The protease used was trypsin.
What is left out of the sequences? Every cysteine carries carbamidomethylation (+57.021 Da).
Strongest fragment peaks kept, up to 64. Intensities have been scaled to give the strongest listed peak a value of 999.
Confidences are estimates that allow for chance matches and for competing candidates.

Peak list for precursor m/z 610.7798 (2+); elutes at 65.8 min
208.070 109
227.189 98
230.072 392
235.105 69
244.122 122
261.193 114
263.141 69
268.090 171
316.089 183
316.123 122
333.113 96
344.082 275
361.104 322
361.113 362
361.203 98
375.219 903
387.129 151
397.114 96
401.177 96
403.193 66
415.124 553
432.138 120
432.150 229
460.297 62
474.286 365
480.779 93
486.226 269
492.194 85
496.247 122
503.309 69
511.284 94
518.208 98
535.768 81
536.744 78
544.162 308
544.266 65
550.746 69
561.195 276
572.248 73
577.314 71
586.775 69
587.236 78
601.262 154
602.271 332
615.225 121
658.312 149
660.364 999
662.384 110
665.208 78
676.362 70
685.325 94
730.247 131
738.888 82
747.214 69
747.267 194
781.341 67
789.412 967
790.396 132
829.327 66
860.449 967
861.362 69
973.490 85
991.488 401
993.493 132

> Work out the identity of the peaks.
375.22 (y3 +DKL), 474.29 (y4 +V), 660.36 (y5 +W), 789.41 (y6 +E), 860.45 (y7 +A), 991.49 (y8 +M), 496.25 (y8++), 230.07 (b2 +DN), 361.11 (b3 +M), 432.15 (b4 +A), 561.20 (b5 +E), 747.27 (b6 +W), 544.27 (y9-H2O++), 344.08 (b3-NH3), 415.12 (b4-NH3), 544.16 (b5-NH3), 730.25 (b6-NH3), 333.11 (a3), 602.27 (p-NH3++), 401.18 (internal WVD), 486.23 (internal AEWV)

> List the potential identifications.
DNMAEWVDKL [very strong, 99%]

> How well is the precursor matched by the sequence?
The m/z calculates to 610.7844, so the error is -7.6 ppm.

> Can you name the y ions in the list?
y3, y4, y5, y6, y7 and y8.